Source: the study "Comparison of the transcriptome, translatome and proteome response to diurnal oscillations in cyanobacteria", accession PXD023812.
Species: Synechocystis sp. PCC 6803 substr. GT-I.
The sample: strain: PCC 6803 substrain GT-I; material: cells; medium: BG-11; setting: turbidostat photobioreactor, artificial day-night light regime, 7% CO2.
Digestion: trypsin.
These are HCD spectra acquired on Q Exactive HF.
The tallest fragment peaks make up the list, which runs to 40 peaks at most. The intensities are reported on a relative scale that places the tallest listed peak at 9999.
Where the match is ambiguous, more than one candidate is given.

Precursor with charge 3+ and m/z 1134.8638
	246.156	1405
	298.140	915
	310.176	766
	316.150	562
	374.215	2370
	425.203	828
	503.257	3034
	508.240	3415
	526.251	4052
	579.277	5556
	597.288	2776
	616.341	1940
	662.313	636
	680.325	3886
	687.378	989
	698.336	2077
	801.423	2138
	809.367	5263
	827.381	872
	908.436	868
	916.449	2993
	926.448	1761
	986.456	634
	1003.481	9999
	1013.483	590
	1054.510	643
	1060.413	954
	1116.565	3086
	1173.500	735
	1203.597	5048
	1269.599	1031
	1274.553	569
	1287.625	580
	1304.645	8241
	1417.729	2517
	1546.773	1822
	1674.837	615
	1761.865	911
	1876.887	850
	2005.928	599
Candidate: [Gln->pyro-Glu]-QVVDTATEVSGQAQEDSQEITSLSDNALEQAR - confident, 99%
Chemical formula: C138H224N40O60; Calculated monoisotopic mass: 3401.5706 Da; Mass error: -0.3 ppm; Bond coverage: 26 of 31; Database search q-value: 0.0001; Organism: Synechocystis sp.; Order not fixed by the main ion series: Q1-V3, G11-A13, A31-R32
Labelled peaks:
- 1003.48: y9
- 1304.65: y12
- 579.28: b6-H2O
- 809.37: b8-H2O
- 1203.60: y11
- 526.25: b5
- 680.33: b7-H2O
- 508.24: b5-H2O
- 1116.57: y10
- 503.26: y4
- 916.45: y8
- 597.29: b6
- 1417.73: y13
- 374.22: y3
- 801.42: y7
- 698.34: b7
- 616.34: y5
- 1546.77: y14
- 926.45: b9
- 246.16: y2
- 1269.60: b13
- 687.38: y6
- 298.14: internal VDT-H2O
- 1761.87: y16
- 827.38: b8
- 908.44: b9-H2O
- 1876.89: y17
- 425.20: b4
- 310.18: b3
- 986.46: y9-NH3
- 1674.84: y15
- 2005.93: y18
- 1013.48: b10
- 1287.63: y12-NH3
- 316.15: internal VDT